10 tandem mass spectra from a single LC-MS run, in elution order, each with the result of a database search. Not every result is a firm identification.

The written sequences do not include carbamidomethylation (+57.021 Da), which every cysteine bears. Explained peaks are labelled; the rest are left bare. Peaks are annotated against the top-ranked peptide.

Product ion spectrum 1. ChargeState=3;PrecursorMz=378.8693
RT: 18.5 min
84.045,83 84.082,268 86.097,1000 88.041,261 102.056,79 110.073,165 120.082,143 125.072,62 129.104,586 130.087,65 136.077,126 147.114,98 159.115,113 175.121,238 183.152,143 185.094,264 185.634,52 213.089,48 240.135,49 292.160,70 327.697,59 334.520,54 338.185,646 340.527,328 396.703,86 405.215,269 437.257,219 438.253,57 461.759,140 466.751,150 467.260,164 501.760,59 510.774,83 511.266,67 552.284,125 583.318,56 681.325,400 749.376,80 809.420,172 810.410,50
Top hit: no peptide assigned

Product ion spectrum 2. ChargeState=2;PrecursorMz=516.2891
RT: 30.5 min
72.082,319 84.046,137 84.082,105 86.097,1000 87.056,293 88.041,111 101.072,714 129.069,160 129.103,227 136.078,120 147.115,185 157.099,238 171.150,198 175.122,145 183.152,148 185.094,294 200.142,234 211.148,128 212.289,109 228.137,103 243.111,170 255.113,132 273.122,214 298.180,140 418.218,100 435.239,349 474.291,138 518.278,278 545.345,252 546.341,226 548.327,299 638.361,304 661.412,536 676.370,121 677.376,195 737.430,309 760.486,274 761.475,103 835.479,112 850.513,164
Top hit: unidentified

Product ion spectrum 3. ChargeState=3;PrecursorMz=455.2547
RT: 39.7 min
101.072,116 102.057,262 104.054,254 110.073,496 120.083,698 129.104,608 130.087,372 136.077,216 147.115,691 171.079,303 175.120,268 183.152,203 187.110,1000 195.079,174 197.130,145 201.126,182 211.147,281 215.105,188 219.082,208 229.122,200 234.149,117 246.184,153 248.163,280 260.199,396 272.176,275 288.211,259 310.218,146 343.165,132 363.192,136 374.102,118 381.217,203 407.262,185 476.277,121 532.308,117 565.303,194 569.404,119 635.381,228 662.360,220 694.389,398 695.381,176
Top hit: no confident match

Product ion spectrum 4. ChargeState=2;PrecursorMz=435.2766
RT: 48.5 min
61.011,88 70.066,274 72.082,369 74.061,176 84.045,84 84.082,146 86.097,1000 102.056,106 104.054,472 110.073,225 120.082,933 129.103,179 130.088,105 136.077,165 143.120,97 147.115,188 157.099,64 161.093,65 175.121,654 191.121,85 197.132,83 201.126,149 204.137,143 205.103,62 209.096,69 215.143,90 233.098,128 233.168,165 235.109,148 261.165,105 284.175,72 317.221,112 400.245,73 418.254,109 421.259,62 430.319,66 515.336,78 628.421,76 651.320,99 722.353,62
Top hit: no reliable match

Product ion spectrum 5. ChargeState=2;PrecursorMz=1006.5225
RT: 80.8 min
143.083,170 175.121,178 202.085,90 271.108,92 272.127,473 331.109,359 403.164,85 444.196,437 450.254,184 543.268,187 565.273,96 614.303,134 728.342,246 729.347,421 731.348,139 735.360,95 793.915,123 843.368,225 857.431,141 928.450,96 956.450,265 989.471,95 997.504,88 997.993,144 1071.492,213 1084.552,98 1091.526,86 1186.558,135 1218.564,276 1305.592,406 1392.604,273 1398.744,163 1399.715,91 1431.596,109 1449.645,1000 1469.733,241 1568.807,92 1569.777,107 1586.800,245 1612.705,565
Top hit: no peptide assigned

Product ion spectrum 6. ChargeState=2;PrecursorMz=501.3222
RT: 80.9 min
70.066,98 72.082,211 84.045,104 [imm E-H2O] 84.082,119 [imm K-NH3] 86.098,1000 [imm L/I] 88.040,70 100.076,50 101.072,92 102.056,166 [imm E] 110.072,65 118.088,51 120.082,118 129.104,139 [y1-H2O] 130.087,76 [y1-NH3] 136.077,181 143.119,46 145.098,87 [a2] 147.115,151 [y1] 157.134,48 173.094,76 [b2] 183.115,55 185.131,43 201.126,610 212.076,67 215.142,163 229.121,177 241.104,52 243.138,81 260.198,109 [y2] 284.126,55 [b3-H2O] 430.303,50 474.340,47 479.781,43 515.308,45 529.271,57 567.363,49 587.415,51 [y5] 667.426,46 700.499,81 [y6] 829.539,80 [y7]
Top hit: ATELLTLLK 90%
Modifications: none; Precursor error: +13.0 ppm; Explained intensity: 47%; Order not shown by the fragments: A1-T2, L5-L7

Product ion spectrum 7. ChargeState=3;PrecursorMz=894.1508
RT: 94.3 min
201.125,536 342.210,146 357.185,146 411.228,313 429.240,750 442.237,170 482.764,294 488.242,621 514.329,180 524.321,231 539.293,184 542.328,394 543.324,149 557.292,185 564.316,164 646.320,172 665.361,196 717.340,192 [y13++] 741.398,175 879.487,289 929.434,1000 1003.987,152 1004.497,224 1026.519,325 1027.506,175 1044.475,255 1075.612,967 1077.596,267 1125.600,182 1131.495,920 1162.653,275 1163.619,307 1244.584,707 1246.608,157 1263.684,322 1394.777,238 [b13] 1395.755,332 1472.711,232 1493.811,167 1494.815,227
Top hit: APSALRLGDRIPFEGANEPDQVSLK 40% or TLEDPDLNVRRVALVTFNSAAHNK 10%
More than one peptide fits the precursor and some of the fragments.

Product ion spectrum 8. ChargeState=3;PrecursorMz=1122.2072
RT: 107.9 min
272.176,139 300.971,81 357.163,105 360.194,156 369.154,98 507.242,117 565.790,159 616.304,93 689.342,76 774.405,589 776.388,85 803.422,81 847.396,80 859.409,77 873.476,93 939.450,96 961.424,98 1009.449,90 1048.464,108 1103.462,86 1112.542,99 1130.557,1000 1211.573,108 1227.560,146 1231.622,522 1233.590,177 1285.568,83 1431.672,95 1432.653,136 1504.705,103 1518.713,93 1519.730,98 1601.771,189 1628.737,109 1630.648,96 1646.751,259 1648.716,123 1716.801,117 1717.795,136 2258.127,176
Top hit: unidentified

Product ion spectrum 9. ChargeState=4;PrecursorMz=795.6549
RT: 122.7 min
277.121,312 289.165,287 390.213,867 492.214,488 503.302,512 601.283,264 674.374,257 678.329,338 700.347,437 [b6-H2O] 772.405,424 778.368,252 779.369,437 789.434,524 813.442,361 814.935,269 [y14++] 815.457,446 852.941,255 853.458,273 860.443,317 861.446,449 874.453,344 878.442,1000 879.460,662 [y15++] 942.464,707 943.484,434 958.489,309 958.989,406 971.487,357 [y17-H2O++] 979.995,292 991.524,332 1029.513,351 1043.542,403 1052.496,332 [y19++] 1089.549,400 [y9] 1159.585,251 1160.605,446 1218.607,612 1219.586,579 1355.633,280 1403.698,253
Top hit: GNYLNRSLSAGSDSEQLANISVEELDEIR 60%

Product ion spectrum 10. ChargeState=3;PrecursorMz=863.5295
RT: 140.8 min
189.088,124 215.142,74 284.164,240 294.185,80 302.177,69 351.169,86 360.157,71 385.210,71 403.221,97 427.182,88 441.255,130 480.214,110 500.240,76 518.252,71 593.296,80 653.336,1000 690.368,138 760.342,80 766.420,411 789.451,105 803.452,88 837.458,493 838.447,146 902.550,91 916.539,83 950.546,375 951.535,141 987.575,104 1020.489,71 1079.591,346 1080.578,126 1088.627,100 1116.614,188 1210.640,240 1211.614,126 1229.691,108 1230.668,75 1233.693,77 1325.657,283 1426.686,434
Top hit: no peptide assigned

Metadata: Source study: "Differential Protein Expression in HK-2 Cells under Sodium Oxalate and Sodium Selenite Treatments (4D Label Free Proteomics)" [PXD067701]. The sample was taken from Homo sapiens. Sample details: strain: HK-2; material: cells. Digestion protease: trypsin. Acquisition: HCD on Q Exactive.